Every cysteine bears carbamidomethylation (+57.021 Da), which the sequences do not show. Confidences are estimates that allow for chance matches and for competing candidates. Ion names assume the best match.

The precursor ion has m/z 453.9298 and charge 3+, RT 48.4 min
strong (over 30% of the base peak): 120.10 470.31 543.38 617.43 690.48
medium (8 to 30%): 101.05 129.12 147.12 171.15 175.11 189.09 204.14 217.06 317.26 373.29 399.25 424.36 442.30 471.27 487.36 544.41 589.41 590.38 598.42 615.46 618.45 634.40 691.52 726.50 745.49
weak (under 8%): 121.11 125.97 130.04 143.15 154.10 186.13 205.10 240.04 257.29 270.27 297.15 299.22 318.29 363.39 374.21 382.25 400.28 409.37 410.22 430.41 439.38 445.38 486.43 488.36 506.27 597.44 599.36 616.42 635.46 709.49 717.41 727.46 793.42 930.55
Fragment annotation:
y1: 147.12
y2: 204.14
y3: 317.26
y4: 430.41
y5: 487.36
y6: 615.46
b2: 270.27
b3: 399.25
b4: 470.31
b5: 617.43
b6: 745.49
b6++: 373.29
b8: 930.55
y2-H2O: 186.13
b3-NH3: 382.25
a4: 442.30
a5: 589.41
a1 or y1-H2O: 129.12
y6-NH3 or b11-H2O++: 598.42
F immonium: 120.10
b3 13C: 400.28
b4 13C: 471.27
y5 13C: 488.36
y6 13C: 616.42
b5 13C: 618.45
Hits:
- RLEAFQQGLLGK | 99%
Error: +0.4 ppm
Neutral mass: 1358.768 Da
Residues the ladder does not order: R1-L2

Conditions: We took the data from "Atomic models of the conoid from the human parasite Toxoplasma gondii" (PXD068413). Derived from Toxoplasma gondii. Proteins were proteolysed with trypsin. Acquired on Orbitrap Eclipse. Expect fragment mass errors of up to 0.5 m/z.